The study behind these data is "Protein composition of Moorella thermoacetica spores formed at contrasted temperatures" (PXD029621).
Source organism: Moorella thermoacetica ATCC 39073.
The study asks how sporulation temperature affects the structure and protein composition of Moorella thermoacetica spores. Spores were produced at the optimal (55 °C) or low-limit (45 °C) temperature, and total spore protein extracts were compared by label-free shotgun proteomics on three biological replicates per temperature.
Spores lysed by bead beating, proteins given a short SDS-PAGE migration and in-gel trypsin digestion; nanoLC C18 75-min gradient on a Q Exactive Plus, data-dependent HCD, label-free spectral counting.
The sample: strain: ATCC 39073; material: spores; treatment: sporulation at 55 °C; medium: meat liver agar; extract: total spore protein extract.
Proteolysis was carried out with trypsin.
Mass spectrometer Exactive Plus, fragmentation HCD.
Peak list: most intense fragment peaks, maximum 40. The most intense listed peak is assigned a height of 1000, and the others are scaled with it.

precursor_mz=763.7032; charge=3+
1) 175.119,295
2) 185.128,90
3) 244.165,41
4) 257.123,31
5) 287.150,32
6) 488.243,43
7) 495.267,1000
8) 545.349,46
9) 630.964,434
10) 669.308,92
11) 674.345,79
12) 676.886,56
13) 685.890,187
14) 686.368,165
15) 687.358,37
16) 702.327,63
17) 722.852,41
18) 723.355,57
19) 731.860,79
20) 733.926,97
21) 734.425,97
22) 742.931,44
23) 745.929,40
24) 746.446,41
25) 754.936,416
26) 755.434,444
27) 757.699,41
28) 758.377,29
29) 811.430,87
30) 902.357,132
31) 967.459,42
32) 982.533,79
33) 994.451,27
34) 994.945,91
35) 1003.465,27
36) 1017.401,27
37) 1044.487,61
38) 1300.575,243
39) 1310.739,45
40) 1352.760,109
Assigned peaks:
175.119 y1+
495.267 y9++
674.345 y12++
731.860 y13++
1003.465 y19++
669.308 y19+++
702.327 y20+++
185.128 b2+
1300.575 b13+
722.852 y13-H2O++
994.451 y19-H2O++
994.945 y19-NH3++
757.699 parent-H2O+++
257.123 internal ANA
723.355 y13-H2O++ iso1
Best hit: AIVDGANADDRSDFRPGSQAAR
Match confidence: highly likely, 90%
Modified residues: none
Elemental formula: C93H149N33O35
Calculated monoisotopic mass: 2288.0894 Da
Mass error: -0.7 ppm
Share of listed intensity explained: 44%
Backbone bonds with an ion: 6 of 21